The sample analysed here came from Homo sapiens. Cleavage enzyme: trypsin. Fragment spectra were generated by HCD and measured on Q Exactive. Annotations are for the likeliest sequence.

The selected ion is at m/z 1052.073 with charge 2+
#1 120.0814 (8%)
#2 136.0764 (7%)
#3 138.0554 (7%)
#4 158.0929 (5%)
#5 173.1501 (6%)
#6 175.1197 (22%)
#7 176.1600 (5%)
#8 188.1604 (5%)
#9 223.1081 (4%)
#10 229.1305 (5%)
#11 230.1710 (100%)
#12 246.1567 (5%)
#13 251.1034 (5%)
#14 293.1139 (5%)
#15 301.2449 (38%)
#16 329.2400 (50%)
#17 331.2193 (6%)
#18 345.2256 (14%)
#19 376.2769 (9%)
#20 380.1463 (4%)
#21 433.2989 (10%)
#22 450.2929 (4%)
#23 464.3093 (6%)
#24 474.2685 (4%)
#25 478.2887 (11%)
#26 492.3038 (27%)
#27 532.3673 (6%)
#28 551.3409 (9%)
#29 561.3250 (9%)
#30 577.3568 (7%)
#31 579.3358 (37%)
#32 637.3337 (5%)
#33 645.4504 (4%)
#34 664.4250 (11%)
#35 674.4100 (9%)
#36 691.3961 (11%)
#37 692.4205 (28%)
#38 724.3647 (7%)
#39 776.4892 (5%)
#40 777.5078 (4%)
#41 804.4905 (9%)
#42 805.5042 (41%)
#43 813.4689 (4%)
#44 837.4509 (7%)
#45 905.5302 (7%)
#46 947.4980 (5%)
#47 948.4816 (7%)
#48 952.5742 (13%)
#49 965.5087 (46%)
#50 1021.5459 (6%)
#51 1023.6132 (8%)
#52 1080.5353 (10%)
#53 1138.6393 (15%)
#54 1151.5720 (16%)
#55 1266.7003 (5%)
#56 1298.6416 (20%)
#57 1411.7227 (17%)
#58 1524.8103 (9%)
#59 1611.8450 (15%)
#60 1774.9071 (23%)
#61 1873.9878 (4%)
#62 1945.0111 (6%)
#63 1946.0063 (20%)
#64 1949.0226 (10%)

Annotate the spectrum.
120.08	F immonium
136.08	Y immonium
158.09	y1-NH3
175.12	y1
223.11	internal YS-CO
229.13	y2-NH3
230.17	whole tag
246.16	y2
251.10	internal YS
293.11	internal YE
301.24	a1
329.24	b1
345.23	y3
380.15	internal SYE
464.31	a2
474.27	y4
492.30	b2
551.34	a3
561.33	b3-H2O
579.34	b3
637.33	y5
664.43	a4
674.41	b4-H2O
692.42	b4
724.36	y6
777.51	a5
805.50	b5
837.45	y7
947.50	y8-H2O
948.48	y8-NH3
952.57	b6
965.51	y8
1023.61	b7
1080.54	y9
1138.64	b8
1151.57	y10
1266.70	b9
1298.64	y11
1411.72	y12
1524.81	y13
1611.85	y14
1774.91	y15

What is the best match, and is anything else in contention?
[+229.1629]-VYSLLFADQLSYEVAR
Estimated probability: 99%